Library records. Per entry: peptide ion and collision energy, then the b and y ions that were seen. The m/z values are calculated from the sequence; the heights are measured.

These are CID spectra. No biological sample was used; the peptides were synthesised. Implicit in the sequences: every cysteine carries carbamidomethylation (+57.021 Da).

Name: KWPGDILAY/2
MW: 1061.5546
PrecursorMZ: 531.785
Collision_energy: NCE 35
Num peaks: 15
182.081 460 y1+
253.118 310 y2+
315.182 280 b2+
366.202 80 y3+
405.729 220 b7++
412.234 20 b3+
441.248 989 b8++
469.256 20 b4+
479.286 80 y4+
584.283 80 b5+
651.335 20 y6+
697.367 160 b6+
748.388 619 y7+
810.451 549 b7+
881.488 999 b8+

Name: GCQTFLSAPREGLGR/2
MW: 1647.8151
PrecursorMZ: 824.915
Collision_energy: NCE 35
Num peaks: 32
345.224 95 y3+
346.118 190 b3+
392.725 95 y7++
402.246 999 y4+
428.243 95 y8++
447.166 143 b4+
471.759 143 y9++
528.301 190 y10++
531.289 523 y5+
559.774 48 b10++
594.234 95 b5+
601.836 428 y11++
624.296 333 b11++
652.806 333 b12++
687.390 333 y6+
707.318 523 b6+
709.348 190 b13++
716.389 476 y13++
737.859 285 b14++
784.442 951 y7+
794.350 571 b7+
796.404 619 y14++
855.480 238 y8+
865.387 143 b8+
942.512 333 y9+
1055.596 190 y10+
1118.541 190 b10+
1202.664 190 y11+
1247.584 999 b11+
1303.712 95 y12+
1304.605 143 b12+
1474.711 476 b14+

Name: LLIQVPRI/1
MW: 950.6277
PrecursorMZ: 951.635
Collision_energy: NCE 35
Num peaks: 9
340.259 10 b3+
385.256 50 y3+
468.318 30 b4+
484.324 10 y4+
567.386 40 b5+
612.383 20 y5+
725.467 10 y6+
820.540 80 b7+
838.551 999 y7+

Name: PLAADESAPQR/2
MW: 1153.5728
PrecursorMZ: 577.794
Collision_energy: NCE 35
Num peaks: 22
211.144 371 b2+
282.181 285 b3+
303.178 29 y2+
344.175 29 y6++
353.218 171 b4+
400.230 714 y3+
401.688 171 y7++
437.207 143 y8++
468.245 571 b5+
471.267 571 y4+
472.725 29 y9++
529.267 999 y10++
558.299 599 y5+
597.288 314 b6+
684.320 114 b7+
687.342 285 y6+
755.357 657 b8+
802.369 457 y7+
873.406 514 y8+
944.443 742 y9+
980.468 57 b10+
1057.527 57 y10+

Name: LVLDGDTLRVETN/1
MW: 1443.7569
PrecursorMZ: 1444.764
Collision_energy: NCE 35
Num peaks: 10
714.367 40 b7+
832.452 430 y7+
983.552 70 b9+
1004.501 999 y9+
1082.620 10 b10+
1119.528 40 y10+
1211.663 300 b11+
1232.612 20 y11+
1312.711 130 b12+
1331.680 30 y12+

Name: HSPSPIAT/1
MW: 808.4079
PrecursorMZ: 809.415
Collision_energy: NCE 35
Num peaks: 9
304.187 10 y3+
401.239 280 y4+
409.183 90 b4+
488.271 60 y5+
506.236 20 b5+
585.324 999 y6+
619.320 140 b6+
672.356 909 y7+
690.357 390 b7+

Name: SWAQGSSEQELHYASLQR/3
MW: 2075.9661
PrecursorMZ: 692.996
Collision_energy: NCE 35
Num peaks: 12
274.119 130 b2+
345.156 50 b3+
437.730 10 y7++
473.214 30 b4+
530.236 20 b5+
558.793 10 y9++
622.823 20 y10++
730.860 100 y12++
774.376 140 y13++
802.887 589 y14++
866.916 300 y15++
902.435 999 y16++

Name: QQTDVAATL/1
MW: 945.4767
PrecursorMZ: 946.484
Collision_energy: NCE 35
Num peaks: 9
358.172 20 b3+
375.224 20 y4+
473.199 60 b4+
474.292 30 y5+
572.267 330 b5+
643.305 300 b6+
690.367 70 y7+
714.342 719 b7+
815.389 999 b8+

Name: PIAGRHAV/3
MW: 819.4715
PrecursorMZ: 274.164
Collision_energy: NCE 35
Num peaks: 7
118.086 158 y1+
189.123 158 y2+
211.144 210 b2+
305.675 894 y6++
316.685 526 b6++
352.204 683 b7++
362.217 999 y7++

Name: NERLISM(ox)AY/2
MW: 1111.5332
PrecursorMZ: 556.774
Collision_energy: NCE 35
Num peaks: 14
182.081 120 y1+
244.093 20 b2+
253.118 160 y2+
400.154 150 y3+
430.718 220 b7++
466.237 999 b8++
487.186 589 y4+
513.278 70 b4+
600.270 50 y5+
626.362 809 b5+
713.394 140 b6+
860.429 280 b7+
869.455 60 y7+
931.467 340 b8+

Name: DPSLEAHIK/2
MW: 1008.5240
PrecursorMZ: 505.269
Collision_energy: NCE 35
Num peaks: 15
213.087 30 b2+
260.197 40 y2+
300.119 50 b3+
397.256 30 y3+
399.229 150 y7++
413.203 40 b4+
447.756 999 y8++
468.293 90 y4+
542.246 40 b5+
597.336 250 y5+
613.283 20 b6+
710.420 120 y6+
750.342 50 b7+
797.452 130 y7+
863.426 60 b8+